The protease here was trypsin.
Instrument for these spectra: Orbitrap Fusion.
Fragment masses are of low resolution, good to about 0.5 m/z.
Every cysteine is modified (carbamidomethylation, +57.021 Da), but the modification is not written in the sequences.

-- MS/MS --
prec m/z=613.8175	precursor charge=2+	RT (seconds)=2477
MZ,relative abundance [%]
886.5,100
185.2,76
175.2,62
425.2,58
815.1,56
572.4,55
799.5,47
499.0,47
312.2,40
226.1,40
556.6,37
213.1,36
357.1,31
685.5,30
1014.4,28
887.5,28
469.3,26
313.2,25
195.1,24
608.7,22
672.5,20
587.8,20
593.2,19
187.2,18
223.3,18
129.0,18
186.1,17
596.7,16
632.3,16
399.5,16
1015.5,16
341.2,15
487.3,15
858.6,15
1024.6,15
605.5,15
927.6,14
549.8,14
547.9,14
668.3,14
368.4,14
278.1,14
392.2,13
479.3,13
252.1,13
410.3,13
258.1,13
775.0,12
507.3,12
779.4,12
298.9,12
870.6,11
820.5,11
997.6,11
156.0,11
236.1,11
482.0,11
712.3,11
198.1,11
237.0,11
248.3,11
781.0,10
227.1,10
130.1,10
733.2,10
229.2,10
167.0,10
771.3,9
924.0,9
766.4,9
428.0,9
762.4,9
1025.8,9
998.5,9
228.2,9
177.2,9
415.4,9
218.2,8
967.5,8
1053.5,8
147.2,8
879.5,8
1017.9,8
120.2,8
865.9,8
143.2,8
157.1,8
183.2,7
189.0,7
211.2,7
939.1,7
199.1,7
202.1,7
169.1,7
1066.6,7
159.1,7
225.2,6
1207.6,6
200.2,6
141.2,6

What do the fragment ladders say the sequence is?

Converting the precursor at m/z 613.8175 (2+) to neutral mass gives 1225.620 Da.

y series, C-terminal end first, starting from the mass of water plus a proton (19.018):
y1 175.2: +156.2 = R
y2 312.2: +137.0 = H
y3 425.2: +113.0 = L/I
y4 572.4: +147.2 = F
y5 685.5: +113.1 = L/I
y6 799.5: +114.0 = N
y7 886.5: +87.0 = S
y8 1014.4: +127.9 = K/Q
Intact peptide (MH+) less the final y ion: 212.2 = a mass that would fit D + P, or L/I + V

The b ions, taken from the N-terminus, build up from a proton (1.007):
b2 213.1: +212.1 = a mass that would fit D + P, or L/I + V
b3 341.2: +128.1 = K/Q

So far the sequence reads [212.1 Da](K/Q)SNLFLHR, with masses in place of the unread parts. L stands for leucine or isoleucine, which have the same mass.

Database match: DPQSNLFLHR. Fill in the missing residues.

The gap of 212.1 is DP, calculated 212.080.
Whole peptide: calculated 1225.620 Da, measured 1225.620.

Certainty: firm, 99%
Identified fragments:
- 175.2: y1
- 312.2: y2
- 425.2: y3
- 572.4: y4
- 685.5: y5
- 799.5: y6
- 886.5: y7
- 1014.4: y8
- 556.6: y9++
- 213.1: b2
- 341.2: b3
- 997.6: y8-NH3
- 499.0: y8-H2O++
- 195.1: b2-H2O
- 410.3: b4-H2O
- 185.2: a2
- 120.2: Imm-F
- 887.5: y7 13C
- 998.5: y8-NH3 13C
- 1015.5: y8 13C